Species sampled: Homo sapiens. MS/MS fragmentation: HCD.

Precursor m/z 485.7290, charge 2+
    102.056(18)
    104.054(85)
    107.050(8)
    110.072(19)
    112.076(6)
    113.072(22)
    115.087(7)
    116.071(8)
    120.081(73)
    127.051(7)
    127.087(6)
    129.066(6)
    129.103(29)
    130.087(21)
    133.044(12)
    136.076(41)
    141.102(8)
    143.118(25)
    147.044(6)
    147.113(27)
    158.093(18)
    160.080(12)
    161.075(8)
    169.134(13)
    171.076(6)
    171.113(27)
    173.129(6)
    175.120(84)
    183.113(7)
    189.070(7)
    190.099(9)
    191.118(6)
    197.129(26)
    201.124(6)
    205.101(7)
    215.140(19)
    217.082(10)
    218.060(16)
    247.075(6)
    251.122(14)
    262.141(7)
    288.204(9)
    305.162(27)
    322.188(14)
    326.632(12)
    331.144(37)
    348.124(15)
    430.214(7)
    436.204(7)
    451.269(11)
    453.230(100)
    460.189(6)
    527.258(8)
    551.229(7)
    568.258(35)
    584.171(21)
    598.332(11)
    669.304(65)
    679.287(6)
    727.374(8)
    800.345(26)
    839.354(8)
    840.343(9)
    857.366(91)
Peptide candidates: {"LGMTDMFR": "99%"}
Modified residues: none | Elemental formula: C41H67N11O12S2 | Explained intensity: 58% | Bond coverage: 7 of 7 | Protein match: Plasminogen activator inhibitor 1 (SERPINE1, P05121) | Residues: 316-323 | Observed mass: 969.443 Da | Residues whose order the peaks leave open: none
What each peak is: {"104.054": "imm. M", "120.081": "imm. F", "143.118": "a2", "158.093": "y1-NH3", "161.075": "int(GM-CO)", "171.113": "b2", "175.120": "y1", "189.070": "int(GM)", "217.082": "int(TD)", "247.075": "int(DM)", "305.162": "y2-NH3", "322.188": "y2", "348.124": "int(MTD)", "436.204": "y3-NH3", "453.230": "y3", "551.229": "y4-NH3", "568.258": "y4", "669.304": "y5", "800.345": "y6", "839.354": "y7-H2O", "840.343": "y7-NH3", "857.366": "y7"}